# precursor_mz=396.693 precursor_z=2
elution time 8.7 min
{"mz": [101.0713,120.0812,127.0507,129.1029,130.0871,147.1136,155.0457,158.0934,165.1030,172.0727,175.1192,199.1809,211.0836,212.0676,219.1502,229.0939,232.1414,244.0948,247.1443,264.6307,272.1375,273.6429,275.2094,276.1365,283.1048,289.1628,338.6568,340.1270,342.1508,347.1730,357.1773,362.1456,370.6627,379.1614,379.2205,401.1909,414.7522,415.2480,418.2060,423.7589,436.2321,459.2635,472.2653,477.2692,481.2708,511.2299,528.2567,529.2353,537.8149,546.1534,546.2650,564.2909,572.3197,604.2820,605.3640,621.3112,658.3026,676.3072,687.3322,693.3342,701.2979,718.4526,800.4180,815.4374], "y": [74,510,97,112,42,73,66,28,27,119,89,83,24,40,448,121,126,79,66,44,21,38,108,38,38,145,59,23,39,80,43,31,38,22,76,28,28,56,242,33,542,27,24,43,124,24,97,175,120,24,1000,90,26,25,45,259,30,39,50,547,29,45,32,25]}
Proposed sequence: GNGQGFGR (high, 95%); alternatively GNGQFGGR (very low, 5%)
Two adjacent residues could be the other way round.
PTMs: none
Backbone bonds with an ion: 5 of 7
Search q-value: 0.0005
Order not fixed by the main ion series: G1-N2, G5-F6
Fragment assignments (top candidate):
101.0713: Q immonium
120.0812: F immonium
155.0457: b_2-NH3
158.0934: y_1-NH3
172.0727: b_2
175.1192: y_1
211.0836: b_3-H2O
212.0676: b_3-NH3
229.0939: b_3
232.1414: y_2
340.1270: b_4-NH3
436.2321: y_4
564.2909: y_5
604.2820: y_6-NH3
621.3112: y_6

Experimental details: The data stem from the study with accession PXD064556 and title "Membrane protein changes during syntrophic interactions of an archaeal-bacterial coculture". Species in the dataset: Nitratidesulfovibrio vulgaris str. Hildenborough and Methanococcus maripaludis S2. Conditions of this sample: material: whole cells; medium: CCMA medium, anaerobic, 37 °C; time: stationary phase. Protein digestion was performed with trypsin. The instrument in this experiment was Orbitrap Exploris 480; ions were fragmented by HCD.